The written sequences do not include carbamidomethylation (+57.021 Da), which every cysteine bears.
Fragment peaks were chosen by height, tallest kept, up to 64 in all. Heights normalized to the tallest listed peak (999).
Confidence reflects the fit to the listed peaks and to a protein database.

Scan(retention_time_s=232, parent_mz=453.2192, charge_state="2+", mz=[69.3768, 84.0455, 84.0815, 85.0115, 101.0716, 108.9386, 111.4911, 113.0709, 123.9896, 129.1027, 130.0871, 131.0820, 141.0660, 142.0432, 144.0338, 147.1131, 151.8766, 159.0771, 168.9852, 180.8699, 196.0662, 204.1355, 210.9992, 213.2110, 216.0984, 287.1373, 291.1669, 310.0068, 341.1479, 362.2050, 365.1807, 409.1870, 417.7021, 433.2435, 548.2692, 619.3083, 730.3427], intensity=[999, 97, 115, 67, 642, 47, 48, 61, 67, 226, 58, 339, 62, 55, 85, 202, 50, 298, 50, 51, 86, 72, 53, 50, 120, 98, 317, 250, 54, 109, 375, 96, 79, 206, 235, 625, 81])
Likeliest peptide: SAGASEQQK
Confidence in the match: very likely, 95%
Lower-ranked matches: n/a
Calculated mass: 904.4250 Da; Error: -1.3 ppm; Backbone bonds with an ion: 4 of 8; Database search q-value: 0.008; From protein: Cadherin-related family member 2 (Cdhr2, E9Q7P9); Species: Mus musculus
Peaks accounted for: 147.11 is y(1)+ | 619.31 is y(5)+ | 159.08 is b(2)+ | 216.10 is b(3)+ | 287.14 is b(4)+ | 129.10 is y(1)-H2O+ | 130.09 is y(1)-NH3+ | 730.34 is y(7)-NH3+ | 365.18 is y(7)-H2O++ | 141.07 is b(2)-H2O+ | 131.08 is a(2)+ | 84.05 is E-H2O immonium | 84.08 is K-NH3 immonium | 101.07 is Q immonium

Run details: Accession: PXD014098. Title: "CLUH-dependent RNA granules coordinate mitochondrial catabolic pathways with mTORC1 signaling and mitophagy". This sample is of Mus musculus origin. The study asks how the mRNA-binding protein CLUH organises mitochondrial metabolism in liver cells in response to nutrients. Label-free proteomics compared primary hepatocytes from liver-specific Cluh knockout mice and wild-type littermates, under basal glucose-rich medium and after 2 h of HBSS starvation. Proteins extracted in 4% SDS, acetone precipitated, reduced/alkylated, LysC/trypsin digested, SDB-RPS StageTip desalted; Easy nLC 1000 with 50 cm C18 column, 240 min gradient, Q Exactive Plus DDA top10 HCD; MaxQuant LFQ. Sample conditions: material: primary hepatocytes; genotype: liver-specific Cluh knockout. The enzyme used for digestion was trypsin. The fragments were produced by HCD.